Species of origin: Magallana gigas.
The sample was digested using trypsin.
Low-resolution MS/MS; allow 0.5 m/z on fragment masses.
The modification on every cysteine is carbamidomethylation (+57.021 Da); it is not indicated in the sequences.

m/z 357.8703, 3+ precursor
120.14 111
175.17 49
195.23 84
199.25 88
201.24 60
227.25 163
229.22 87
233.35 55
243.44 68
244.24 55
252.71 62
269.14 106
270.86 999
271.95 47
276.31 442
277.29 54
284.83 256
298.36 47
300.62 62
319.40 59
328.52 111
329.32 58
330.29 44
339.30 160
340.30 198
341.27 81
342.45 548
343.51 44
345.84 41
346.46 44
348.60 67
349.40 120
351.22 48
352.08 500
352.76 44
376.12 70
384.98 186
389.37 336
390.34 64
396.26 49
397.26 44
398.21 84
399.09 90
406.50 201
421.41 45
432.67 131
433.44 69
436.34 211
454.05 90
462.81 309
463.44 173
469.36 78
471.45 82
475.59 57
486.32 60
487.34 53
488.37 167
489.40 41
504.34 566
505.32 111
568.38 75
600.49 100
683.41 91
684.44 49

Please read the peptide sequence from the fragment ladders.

The precursor at m/z 357.8703, charge 3+, has a neutral mass of 1070.589 Da.

y series, C-terminal residue first, counted from water plus a proton (19.018):
y1 175.17: +156.15 = R
y2 276.31: +101.14 = T
y3 389.37: +113.06 = L/I
y4 504.34: +114.97 = D
Delta (MH+ - last y): 567.26 = a gap of unknown composition

b series (read from the N-terminus; start 1.007, a proton):
b? 398.21: +397.20 = a gap of unknown composition
b? 469.36: +71.15 = A
b? 568.38: +99.02 = V
b? 683.41: +115.03 = D
Spacing between the final b ion and MH+ minus water: 370.18 = a gap of unknown composition

Result: (397.20 Da)AVDLTR, incomplete where a mass is shown. Any L could be I.

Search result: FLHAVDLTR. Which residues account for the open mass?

397.20 Da is FLH, whose residues add up to 397.211.
Total: 1070.587 Da calculated, 1070.589 Da from the precursor.

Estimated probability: 99%
Assigned peaks:
  120.14 immonium F
  175.17 y1
  195.23 y3^2+
  252.71 y4^2+
  276.31 y2
  284.83 b5^2+
  342.45 b6^2+
  352.08 p-H2O^3+
  389.37 y3
  390.34 y3 13C
  398.21 b3
  399.09 b7^2+
  406.50 y7^2+
  462.81 y8^2+
  469.36 b4
  504.34 y4
  505.32 y4 13C
  568.38 b5
  683.41 b6
  684.44 b6 13C